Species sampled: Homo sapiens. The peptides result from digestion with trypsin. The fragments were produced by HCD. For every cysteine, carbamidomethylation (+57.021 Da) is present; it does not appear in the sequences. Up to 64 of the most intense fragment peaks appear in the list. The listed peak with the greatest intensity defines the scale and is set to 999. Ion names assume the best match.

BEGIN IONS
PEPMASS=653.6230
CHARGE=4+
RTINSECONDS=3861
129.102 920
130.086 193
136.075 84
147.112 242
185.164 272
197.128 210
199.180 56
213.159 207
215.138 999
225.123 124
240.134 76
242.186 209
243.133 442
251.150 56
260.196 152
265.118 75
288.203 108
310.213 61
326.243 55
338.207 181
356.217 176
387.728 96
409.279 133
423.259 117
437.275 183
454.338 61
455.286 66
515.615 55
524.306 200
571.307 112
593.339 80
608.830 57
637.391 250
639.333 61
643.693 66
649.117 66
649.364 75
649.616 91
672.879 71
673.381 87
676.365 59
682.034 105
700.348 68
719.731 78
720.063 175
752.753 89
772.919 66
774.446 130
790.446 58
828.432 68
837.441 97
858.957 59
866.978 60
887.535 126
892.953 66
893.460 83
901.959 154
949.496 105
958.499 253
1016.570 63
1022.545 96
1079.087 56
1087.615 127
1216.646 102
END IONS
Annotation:
147.112 → y1
260.196 → y2
423.259 → y3
524.306 → y4
637.391 → y5
774.446 → y6
387.728 → y6 2+
887.535 → y7
1016.570 → y8
1087.615 → y9
1216.646 → y10
608.830 → y10 2+
672.879 → y11 2+
772.919 → y13 2+
515.615 → y13 3+
837.441 → y14 2+
901.959 → y15 2+
958.499 → y16 2+
639.333 → y16 3+
1022.545 → y17 2+
682.034 → y17 3+
1079.087 → y18 2+
719.731 → y18 3+
752.753 → y19 3+
790.446 → y20 3+
243.133 → b2
356.217 → b3
455.286 → b4
129.102 → y1-H2O
130.086 → y1-NH3
242.186 → y2-H2O
828.432 → y14-H2O 2+
892.953 → y15-H2O 2+
949.496 → y16-H2O 2+
225.123 → b2-H2O
338.207 → b3-H2O
437.275 → b4-H2O
215.138 → a2
649.117 → precursor-H2O 4+
649.364 → precursor-NH3 4+
185.164 → int. LV-CO
213.159 → int. LV
251.150 → int. LH
265.118 → int. TY
326.243 → int. LLV
454.338 → int. LVLK
136.075 → immonium Y
649.616 → precursor-NH3 4+ isotope
673.381 → y11 2+ isotope
720.063 → y18 3+ isotope
893.460 → y15-H2O 2+ isotope
Best match: ELLVLKLEEAEKEAELHLTYLK
Match confidence: high, 99%
Other possibilities: n/a
Molecular formula: C120H199N27O37 | Calculated monoisotopic mass: 2610.4520 Da | Mass error: +4.2 ppm | Intensity explained: 87% | Source protein: RING finger protein 214 (RNF214, Q8ND24) | Location: 361-382 | Species: Homo sapiens | Neutral mass: 2610.463 Da